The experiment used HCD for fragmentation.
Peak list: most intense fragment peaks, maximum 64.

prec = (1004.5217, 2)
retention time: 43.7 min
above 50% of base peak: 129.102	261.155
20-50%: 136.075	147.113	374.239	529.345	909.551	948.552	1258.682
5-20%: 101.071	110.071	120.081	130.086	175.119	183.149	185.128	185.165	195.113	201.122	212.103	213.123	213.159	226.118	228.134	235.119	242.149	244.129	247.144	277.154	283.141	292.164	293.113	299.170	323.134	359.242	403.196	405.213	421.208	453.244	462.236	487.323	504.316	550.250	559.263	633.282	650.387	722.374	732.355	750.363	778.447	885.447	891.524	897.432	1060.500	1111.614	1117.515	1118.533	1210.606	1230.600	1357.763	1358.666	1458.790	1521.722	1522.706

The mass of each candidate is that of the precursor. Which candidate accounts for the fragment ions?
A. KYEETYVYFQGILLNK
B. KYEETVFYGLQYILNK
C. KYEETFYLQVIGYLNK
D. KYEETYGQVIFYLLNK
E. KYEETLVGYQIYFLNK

B, KYEETVFYGLQYILNK.

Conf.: confident, 99%
Labelled peaks:
Q immonium	101.071
F immonium	120.081
y1-H2O	129.102
y1-NH3	130.086
Y immonium	136.075
y1	147.113
internal-TV	201.122
internal-LN	228.134
internal-LQ	242.149
y2-NH3	244.129
internal-VF	247.144
y2	261.155
internal-YI	277.154
b2	292.164
internal-YE	293.113
internal-GLQ	299.170
y3	374.239
b3-H2O	403.196
internal-LQY	405.213
b3	421.208
internal-YGLQ	462.236
y4	487.323
b4	550.250
b9++	559.263
b5-H2O	633.282
y5	650.387
a6	722.374
b6-H2O	732.355
b6	750.363
y6	778.447
y7	891.524
b7	897.432
y8	948.552
b8	1060.500
y9	1111.614
b9	1117.515
b10	1230.600
y10	1258.682
y11	1357.763
b11	1358.666
y12	1458.790
b12	1521.722